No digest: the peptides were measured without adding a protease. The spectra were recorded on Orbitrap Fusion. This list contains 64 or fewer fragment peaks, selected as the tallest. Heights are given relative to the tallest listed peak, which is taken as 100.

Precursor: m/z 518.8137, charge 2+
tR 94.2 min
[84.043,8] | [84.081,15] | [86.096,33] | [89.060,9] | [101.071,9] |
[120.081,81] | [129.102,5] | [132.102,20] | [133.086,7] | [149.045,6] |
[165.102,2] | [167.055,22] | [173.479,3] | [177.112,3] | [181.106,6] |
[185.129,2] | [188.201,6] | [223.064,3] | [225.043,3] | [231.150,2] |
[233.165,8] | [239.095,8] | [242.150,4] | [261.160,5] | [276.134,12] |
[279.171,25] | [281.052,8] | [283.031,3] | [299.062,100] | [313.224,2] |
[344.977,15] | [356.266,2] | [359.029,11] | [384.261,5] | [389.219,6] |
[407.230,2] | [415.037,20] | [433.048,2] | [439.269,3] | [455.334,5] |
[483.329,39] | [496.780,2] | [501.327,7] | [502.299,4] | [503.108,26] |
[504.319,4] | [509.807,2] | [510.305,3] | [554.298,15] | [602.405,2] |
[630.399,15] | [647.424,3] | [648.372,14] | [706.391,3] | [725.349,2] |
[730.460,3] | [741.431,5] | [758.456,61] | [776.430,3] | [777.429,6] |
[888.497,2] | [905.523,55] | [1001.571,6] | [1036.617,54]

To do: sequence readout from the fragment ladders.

Since the precursor at m/z 518.8137 has charge 2+, its neutral mass is 1035.613 Da.

y ladder as read from the C-terminus, with water plus a proton (19.018) as the base:
y1 132.102: +113.084 = L/I
y2 279.171: +147.069 = F
y3 407.230: +128.059 = Q
y4 554.298: +147.068 = F
The last y ion falls 482.32 short of MH+, which corresponds to an open gap

The b series is read from the N-terminus and starts from a proton (1.007):
b? 313.224: +312.217 = maybe R + R
b? 384.261: +71.037 = A
b? 483.329: +99.068 = V
b? 630.399: +147.070 = F
b? 758.456: +128.057 = Q
b? 905.523: +147.067 = F
The last b ion falls 113.09 short of MH+ minus water, which corresponds to L/I

Putting the steps together: <312.217>AVFQFL. This is not a full sequence. I and L are not distinguished.

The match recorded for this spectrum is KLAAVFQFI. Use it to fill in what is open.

- KLA: calculated 312.216, observed 312.217
Peptide mass: 1035.612 Da (calculated).

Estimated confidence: confident, 99%
Peak identities: 132.102 -> y1, 279.171 -> y2, 407.230 -> y3, 554.298 -> y4, 313.224 -> b3, 384.261 -> b4, 483.329 -> b5, 630.399 -> b6, 758.456 -> b7, 905.523 -> b8, 261.160 -> y2-H2O, 389.219 -> y3-H2O, 233.165 -> b5-H2O^2+, 741.431 -> b7-NH3, 888.497 -> b8-NH3, 356.266 -> a4, 455.334 -> a5, 602.405 -> a6, 730.460 -> a7, 509.807 -> prec-H2O^2+, 510.305 -> prec-NH3^2+, 1036.617 -> prec, 185.129 -> int(LA), 242.150 -> int(AAV), 276.134 -> int(FQ), 84.043 -> imm Q-NH3, 84.081 -> imm K-NH3, 86.096 -> imm L/I, 101.071 -> imm Q, 120.081 -> imm F